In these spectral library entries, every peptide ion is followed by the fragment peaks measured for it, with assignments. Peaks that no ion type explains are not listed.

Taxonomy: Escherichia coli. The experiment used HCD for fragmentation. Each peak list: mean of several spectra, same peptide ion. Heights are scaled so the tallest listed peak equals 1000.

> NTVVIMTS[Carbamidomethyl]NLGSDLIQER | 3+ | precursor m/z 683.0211
101.071: 81 imm. Q
102.055: 238 imm. E
143.118: 121 int(LG-CO)
145.061: 111 int(GS)
158.092: 101 y1-NH3
171.113: 56 int(LG)
171.149: 60 int(VV-CO)
173.128: 90 int(TV-CO)
175.119: 685 y1
183.113: 35 int(TV-H2O)
185.165: 106 int(VI-CO)
188.103: 326 a2
198.087: 167 b2-H2O
199.071: 54 b2-NH3
199.144: 113 int(VV)
201.123: 152 int(TV)
213.159: 88 int(VI)
216.098: 347 b2
229.117: 76 int(DL)
242.149: 64 int(IQ)
287.171: 36 a3
297.155: 269 b3-H2O
304.161: 205 y2
315.166: 315 b3
414.239: 164 b4
432.220: 778 y3
545.304: 1000 y4
658.389: 615 y5
756.389: 56 y6-NH3
773.417: 355 y6
860.446: 358 y7
899.462: 136 y8-H2O
917.467: 827 y8
1030.543: 95 y9
1144.585: 64 y10
Est. probability: 0.99